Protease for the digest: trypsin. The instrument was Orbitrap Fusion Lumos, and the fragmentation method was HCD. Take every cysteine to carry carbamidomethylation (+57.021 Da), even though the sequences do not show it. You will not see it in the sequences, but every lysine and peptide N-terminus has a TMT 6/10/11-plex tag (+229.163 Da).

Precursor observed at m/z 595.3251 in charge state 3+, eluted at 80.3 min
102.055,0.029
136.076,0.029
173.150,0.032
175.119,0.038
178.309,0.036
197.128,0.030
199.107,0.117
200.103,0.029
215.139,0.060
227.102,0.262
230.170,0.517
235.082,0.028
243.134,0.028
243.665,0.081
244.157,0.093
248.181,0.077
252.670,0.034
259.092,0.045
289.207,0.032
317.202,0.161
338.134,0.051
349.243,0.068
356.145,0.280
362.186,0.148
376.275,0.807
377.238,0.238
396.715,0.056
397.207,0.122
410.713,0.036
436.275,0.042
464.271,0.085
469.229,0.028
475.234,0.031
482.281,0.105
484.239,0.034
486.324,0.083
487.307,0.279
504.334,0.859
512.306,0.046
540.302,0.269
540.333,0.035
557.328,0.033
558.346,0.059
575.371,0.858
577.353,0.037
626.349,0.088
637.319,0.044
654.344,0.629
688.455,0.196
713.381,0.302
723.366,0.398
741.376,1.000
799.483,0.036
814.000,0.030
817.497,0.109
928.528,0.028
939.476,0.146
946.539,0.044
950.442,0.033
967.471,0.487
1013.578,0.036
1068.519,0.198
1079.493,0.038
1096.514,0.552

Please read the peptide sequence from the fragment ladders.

The precursor appears at m/z 595.3251 with charge 3+; its neutral mass is 1782.953 Da.

With water plus a proton (19.018) as the starting point, the y ladder from the C-terminus reads:
y1 376.275: +357.257 = K(+229.16)
y2 504.334: +128.059 = Q
y3 575.371: +71.037 = A
y4 688.455: +113.084 = L/I
y5 817.497: +129.042 = E
y6 946.539: +129.042 = E
From the final y ion to the full peptide (MH+): 837.42 = residues left unassigned

We read the b series from the N-terminus, starting from a proton (1.007):
b1 377.238: +376.231 = F with the terminal +229.16
b2 540.302: +163.064 = Y
b3 654.344: +114.042 = N
b4 741.376: +87.032 = S
b6 967.471: +226.095 = a gap consistent with E + P
b7 1096.514: +129.043 = E

From b 741.376, y 946.539 and the neutral mass: 97.05 = P

We match the spectrum to FYNSPEELAQK, calculated mass 1782.956 Da. Telling L from I takes more than these masses.

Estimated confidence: 99%
Peak labels:
376.275 → y1 +K
504.334 → y2 +Q
252.670 → y2(2+)
575.371 → y3 +A
688.455 → y4 +L
817.497 → y5 +E
946.539 → y6 +E
377.238 → b1 +F
540.302 → b2 +Y
654.344 → b3 +N
741.376 → b4 +S
967.471 → b6 +PE
1096.514 → b7 +E
486.324 → y2-H2O
487.307 → y2-NH3
244.157 → y2-NH3(2+)
558.346 → y3-NH3
799.483 → y5-H2O
928.528 → y6-H2O
637.319 → b3-NH3
723.366 → b4-H2O
950.442 → b6-NH3
1079.493 → b7-NH3
349.243 → a1
512.306 → a2
626.349 → a3
713.381 → a4
939.476 → a6
1068.519 → a7
199.107 → int(PE-CO)
200.103 → int(AQ)
215.139 → int(EL-CO)
227.102 → int(PE)
243.134 → int(EL)
259.092 → int(EE)
338.134 → int(PEE-H2O)
356.145 → int(PEE)
469.229 → int(PEEL)
102.055 → immonium E
136.076 → immonium Y
230.170 → intact tag